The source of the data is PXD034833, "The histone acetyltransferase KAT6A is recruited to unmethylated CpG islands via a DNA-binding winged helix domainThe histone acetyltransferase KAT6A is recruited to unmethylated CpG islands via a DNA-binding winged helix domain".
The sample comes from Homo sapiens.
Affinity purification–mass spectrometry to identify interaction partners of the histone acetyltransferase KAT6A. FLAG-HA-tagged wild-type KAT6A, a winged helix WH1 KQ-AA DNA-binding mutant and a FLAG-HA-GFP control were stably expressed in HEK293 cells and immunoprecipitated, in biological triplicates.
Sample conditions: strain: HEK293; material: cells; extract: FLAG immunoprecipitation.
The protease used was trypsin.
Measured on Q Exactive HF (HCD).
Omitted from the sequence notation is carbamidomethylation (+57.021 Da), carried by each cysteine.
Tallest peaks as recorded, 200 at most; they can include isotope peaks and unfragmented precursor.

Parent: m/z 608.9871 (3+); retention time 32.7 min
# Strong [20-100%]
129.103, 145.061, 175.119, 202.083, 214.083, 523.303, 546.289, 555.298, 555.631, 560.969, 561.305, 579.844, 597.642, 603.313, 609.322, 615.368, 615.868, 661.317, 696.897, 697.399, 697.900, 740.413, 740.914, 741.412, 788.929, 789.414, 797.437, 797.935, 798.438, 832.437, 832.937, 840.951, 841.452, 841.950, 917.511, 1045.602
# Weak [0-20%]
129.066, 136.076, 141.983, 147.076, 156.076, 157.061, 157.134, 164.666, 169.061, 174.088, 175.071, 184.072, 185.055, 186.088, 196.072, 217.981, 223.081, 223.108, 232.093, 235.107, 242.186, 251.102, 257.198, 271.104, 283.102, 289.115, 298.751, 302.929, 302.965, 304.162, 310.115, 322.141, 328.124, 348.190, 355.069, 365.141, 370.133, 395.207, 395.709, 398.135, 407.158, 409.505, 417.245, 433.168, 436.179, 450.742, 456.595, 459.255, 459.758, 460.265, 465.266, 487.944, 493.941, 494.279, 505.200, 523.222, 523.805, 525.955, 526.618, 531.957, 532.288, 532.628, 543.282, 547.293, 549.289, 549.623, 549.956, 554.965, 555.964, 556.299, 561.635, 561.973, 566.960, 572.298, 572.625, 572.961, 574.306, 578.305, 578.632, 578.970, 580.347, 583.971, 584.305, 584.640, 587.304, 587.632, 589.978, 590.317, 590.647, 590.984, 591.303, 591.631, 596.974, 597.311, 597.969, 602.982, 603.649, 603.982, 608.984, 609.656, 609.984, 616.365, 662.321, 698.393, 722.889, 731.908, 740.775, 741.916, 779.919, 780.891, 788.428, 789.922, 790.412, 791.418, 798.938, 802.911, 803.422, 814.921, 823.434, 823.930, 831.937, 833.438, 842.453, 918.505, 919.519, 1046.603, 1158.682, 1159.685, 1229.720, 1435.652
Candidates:
  GSSNSYAIKKKDELER: near certain, 99%
Elemental formula: C77H129N23O28 | Calculated monoisotopic mass: 1823.9377 Da | Precursor error: +0.9 ppm | Explained intensity: 76% | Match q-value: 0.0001 | Protein match: Small ribosomal subunit protein uS7 (RPS5, P46782) | Residues: 183-198 | Precursor neutral mass: 1823.939 Da | Order not shown by the fragments: none
Annotated peaks:
175.119	y1
304.162	y2
417.245	y3
546.289	y4
661.317	y5
789.414	y6
395.207	y6++
917.511	y7
459.255	y7++
1045.602	y8
523.303	y8++
1158.682	y9
579.844	y9++
1229.720	y10
615.368	y10++
696.897	y11++
740.413	y12++
797.437	y13++
531.957	y13+++
840.951	y14++
560.969	y14+++
589.978	y15+++
145.061	b2
232.093	b3
433.168	b5
450.742	y7-NH3++
731.908	y12-NH3++
788.428	y13-H2O++
788.929	y13-NH3++
831.937	y14-H2O++
832.437	y14-NH3++
214.083	b3-H2O
328.124	b4-H2O
574.306	b11-NH3++
602.982	precursor-H2O+++
603.313	precursor-NH3+++
608.984	precursor+++
147.076	int(SS-CO)
157.061	int(SS-H2O)
174.088	int(SN-CO)
175.071	int(SS)
184.072	int(SN-H2O)
202.083	int(SN)
223.108	int(SY-CO)
235.107	int(YA)
242.186	int(IK)
251.102	int(SY)
257.198	int(KK)
271.104	int(SSN-H2O)
289.115	int(SSN)
322.141	int(SYA)
348.190	int(YAI)
136.076	imm(Y)
395.709	y6++ 13C
459.758	y7++ 13C
523.805	y8++ 13C
532.288	y13+++ 13C
532.628	y13+++ 13C2
547.293	y4 13C
561.305	y14+++ 13C
561.635	y14+++ 13C2
561.973	y14+++ 13C3
580.347	y9++ 13C
590.317	y15+++ 13C
590.647	y15+++ 13C2
590.984	y15+++ 13C3
603.649	precursor-NH3+++ 13C
603.982	precursor-NH3+++ 13C2
609.322	precursor+++ 13C
609.656	precursor+++ 13C2
615.868	y10++ 13C
616.365	y10++ 13C2
662.321	y5 13C
697.399	y11++ 13C
697.900	y11++ 13C2
740.914	y12++ 13C
741.412	y12++ 13C2
741.916	y12++ 13C3
790.412	y6 13C
791.418	y6 13C2
797.935	y13++ 13C
798.438	y13++ 13C2
798.938	y13++ 13C3
832.937	y14-NH3++ 13C
833.438	y14-NH3++ 13C2
841.452	y14++ 13C
841.950	y14++ 13C2
842.453	y14++ 13C3
1046.603	y8 13C
1159.685	y9 13C